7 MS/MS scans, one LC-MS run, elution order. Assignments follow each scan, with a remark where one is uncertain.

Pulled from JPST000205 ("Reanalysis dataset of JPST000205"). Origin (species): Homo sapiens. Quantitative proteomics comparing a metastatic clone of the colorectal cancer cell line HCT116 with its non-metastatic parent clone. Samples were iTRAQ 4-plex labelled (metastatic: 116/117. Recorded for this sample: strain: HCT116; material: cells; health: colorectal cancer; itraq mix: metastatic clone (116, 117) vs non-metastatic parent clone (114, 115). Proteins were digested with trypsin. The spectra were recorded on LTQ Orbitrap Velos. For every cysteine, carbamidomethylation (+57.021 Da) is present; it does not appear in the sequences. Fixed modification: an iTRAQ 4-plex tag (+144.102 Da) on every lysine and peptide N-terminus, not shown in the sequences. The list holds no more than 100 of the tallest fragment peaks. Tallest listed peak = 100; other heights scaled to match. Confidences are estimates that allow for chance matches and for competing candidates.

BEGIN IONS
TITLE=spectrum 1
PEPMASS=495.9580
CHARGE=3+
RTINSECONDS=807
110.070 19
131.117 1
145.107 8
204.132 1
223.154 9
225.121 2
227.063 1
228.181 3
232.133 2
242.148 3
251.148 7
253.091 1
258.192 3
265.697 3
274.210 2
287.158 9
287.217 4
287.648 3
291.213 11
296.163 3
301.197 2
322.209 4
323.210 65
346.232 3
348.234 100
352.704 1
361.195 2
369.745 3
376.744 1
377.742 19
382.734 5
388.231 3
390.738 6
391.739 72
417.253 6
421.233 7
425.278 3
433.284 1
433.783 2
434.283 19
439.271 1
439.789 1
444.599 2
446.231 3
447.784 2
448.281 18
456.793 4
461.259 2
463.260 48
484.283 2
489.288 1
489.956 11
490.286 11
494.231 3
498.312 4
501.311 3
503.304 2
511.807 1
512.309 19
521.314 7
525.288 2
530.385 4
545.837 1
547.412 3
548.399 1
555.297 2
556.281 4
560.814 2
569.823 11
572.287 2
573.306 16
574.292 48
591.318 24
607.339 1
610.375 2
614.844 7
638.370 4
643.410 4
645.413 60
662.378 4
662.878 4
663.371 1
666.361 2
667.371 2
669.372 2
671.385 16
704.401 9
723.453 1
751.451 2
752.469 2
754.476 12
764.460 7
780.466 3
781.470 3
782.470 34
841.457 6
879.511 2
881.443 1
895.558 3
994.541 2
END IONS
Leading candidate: no confident match

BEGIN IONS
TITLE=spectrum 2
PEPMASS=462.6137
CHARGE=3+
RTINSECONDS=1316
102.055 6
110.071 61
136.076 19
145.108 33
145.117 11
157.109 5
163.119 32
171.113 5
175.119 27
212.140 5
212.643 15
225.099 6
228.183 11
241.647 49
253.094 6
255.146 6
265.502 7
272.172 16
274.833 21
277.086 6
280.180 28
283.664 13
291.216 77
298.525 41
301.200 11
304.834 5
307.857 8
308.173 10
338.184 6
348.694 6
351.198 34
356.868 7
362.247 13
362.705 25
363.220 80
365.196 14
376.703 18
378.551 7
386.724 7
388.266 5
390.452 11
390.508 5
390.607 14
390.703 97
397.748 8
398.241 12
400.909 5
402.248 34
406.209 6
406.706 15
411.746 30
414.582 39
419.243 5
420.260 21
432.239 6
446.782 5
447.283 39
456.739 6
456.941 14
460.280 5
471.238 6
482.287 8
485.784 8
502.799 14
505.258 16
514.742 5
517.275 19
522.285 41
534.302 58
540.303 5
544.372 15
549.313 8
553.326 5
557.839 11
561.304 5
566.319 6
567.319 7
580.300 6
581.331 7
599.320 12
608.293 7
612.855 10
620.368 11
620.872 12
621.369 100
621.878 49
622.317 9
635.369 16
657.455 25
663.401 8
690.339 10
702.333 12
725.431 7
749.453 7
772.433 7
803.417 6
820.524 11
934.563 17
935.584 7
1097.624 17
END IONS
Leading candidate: unassigned

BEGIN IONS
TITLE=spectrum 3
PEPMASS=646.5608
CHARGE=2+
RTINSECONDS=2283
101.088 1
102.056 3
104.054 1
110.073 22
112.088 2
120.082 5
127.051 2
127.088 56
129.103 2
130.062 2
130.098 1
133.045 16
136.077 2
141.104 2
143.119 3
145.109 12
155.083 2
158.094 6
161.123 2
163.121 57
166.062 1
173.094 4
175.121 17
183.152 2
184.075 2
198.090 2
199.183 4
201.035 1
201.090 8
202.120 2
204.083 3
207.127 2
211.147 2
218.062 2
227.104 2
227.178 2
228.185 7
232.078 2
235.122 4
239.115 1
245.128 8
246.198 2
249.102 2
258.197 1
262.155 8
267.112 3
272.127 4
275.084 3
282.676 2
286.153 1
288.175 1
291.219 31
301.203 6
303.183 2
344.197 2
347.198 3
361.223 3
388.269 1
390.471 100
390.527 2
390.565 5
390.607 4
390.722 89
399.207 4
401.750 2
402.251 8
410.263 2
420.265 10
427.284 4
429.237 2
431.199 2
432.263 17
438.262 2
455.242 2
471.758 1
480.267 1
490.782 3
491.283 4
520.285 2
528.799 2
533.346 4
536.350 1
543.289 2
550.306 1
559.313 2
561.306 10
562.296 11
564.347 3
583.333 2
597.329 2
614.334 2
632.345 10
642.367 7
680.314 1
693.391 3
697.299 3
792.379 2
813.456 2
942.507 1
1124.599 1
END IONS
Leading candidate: no peptide assigned

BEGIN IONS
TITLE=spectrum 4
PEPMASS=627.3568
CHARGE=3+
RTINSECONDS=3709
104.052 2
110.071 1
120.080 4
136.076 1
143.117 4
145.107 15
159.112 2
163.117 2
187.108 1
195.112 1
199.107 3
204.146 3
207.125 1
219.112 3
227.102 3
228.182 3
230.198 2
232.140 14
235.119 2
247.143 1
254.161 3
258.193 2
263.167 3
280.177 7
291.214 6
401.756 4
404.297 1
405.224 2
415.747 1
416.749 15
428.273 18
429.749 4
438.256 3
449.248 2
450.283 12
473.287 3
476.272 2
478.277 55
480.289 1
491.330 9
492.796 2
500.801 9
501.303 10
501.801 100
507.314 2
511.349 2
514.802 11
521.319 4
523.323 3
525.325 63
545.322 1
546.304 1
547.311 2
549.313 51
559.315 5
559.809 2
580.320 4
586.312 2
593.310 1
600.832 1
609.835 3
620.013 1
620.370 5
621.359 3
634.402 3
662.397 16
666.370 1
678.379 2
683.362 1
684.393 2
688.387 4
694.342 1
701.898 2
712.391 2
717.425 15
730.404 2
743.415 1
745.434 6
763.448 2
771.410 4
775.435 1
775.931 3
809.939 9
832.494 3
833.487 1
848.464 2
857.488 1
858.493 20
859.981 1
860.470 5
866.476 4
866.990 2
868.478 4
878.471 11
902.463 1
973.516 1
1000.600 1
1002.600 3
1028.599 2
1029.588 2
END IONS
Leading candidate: unidentified

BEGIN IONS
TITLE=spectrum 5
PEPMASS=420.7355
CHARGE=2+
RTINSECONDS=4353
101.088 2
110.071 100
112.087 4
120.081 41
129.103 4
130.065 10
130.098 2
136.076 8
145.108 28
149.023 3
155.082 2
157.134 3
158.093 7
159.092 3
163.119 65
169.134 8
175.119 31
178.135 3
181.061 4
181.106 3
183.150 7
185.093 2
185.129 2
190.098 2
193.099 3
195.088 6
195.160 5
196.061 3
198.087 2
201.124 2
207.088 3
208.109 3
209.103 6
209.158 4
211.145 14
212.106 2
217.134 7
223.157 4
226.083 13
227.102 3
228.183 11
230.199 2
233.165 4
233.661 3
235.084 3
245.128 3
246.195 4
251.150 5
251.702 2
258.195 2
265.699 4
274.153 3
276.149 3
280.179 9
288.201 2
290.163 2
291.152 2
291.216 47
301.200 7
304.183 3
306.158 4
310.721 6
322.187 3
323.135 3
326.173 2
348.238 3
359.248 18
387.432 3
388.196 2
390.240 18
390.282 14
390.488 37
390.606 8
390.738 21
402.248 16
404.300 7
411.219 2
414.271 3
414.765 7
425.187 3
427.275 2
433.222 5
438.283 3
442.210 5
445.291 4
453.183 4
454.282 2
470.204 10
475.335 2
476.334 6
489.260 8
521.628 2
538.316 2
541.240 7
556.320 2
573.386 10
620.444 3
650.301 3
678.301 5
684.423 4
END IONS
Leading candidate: unassigned

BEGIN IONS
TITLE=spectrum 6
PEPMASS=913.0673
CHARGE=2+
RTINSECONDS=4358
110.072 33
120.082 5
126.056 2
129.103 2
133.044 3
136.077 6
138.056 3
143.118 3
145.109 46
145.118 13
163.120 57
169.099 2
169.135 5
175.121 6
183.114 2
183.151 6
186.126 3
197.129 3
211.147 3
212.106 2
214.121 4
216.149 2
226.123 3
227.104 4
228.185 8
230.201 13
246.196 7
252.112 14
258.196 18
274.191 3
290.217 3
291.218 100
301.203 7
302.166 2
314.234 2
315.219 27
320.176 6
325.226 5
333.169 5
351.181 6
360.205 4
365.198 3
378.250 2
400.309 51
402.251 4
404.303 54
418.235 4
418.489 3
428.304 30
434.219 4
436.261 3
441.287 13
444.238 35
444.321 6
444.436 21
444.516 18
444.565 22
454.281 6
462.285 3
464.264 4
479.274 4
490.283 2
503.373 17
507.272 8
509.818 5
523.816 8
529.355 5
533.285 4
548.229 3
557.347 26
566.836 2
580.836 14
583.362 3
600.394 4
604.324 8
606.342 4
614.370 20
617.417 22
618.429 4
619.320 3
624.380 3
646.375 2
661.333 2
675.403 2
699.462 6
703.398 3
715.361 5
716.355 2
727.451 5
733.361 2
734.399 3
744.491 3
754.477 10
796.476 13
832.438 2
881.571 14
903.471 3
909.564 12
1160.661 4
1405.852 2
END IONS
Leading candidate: not identified

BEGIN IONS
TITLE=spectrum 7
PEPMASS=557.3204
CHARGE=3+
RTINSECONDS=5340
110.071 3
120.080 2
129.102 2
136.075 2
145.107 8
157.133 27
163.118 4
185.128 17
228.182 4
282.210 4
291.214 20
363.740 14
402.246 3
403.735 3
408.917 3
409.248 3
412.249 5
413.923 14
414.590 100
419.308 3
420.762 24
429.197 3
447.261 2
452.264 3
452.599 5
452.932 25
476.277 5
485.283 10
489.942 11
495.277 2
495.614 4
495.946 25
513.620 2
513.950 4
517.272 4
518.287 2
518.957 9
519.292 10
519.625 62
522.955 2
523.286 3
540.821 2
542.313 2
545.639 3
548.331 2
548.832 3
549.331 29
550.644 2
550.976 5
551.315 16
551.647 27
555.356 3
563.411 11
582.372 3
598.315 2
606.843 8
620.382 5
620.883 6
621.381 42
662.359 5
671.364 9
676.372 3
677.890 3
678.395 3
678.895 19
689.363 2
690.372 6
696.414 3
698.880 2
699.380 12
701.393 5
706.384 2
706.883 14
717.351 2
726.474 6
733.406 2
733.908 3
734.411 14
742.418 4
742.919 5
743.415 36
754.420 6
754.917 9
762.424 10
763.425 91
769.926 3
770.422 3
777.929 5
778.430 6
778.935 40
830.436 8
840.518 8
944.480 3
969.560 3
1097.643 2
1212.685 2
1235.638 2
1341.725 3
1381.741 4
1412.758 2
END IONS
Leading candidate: no confident match